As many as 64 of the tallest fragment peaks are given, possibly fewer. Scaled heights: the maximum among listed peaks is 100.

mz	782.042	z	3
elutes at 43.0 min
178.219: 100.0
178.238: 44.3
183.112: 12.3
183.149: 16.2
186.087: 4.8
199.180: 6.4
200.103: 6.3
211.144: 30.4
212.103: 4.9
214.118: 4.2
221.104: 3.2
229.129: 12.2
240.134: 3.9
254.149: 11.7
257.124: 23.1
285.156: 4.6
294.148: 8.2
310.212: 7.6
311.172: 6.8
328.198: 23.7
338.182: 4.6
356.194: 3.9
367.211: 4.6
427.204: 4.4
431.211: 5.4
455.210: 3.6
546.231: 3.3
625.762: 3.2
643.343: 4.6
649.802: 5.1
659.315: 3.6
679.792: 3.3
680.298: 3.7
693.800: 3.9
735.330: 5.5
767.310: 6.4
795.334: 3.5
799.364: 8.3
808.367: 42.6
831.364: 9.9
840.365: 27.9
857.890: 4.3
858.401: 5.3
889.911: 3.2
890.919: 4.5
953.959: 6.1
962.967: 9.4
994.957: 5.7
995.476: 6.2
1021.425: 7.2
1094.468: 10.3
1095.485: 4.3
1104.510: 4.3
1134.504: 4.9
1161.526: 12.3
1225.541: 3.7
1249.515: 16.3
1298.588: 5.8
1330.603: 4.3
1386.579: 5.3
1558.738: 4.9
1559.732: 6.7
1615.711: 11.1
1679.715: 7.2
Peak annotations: 294.148 y_2; 431.211 y_3; 546.231 y_4; 659.315 y_5; 1225.541 y_10; 1679.715 y_14; 840.365 y_14++; 889.911 y_15++; 994.957 y_17++; 200.103 b_3; 257.124 b_4; 356.194 b_5; 367.211 y_3-CH4SO; 1104.510 y_9-CH4SO; 1161.526 y_10-CH4SO; 1298.588 y_11-CH4SO; 808.367 y_14-CH4SO++; 831.364 y_14-H2O++; 962.967 y_17-CH4SO++; 338.182 b_5-H2O; 229.129 a_4; 328.198 a_5
Candidate: GAAGVPLVPGYHGHEQDIDHM[+15.9949]K
Estimated confidence: 90%
Calculated monoisotopic mass: 2343.1066 Da | Bond coverage: 10 of 21 | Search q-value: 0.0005 | Neutral mass: 2343.104 Da | Termini: one end was not made by the enzyme | Stretches of unproven order: G1-A3, P6-L7, P9-H12, G13-D17, M21-K22

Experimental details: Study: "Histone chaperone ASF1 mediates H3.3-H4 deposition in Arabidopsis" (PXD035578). In terms of species, the sample is from Arabidopsis thaliana. Cleavage enzyme: trypsin. The fragments were produced by HCD.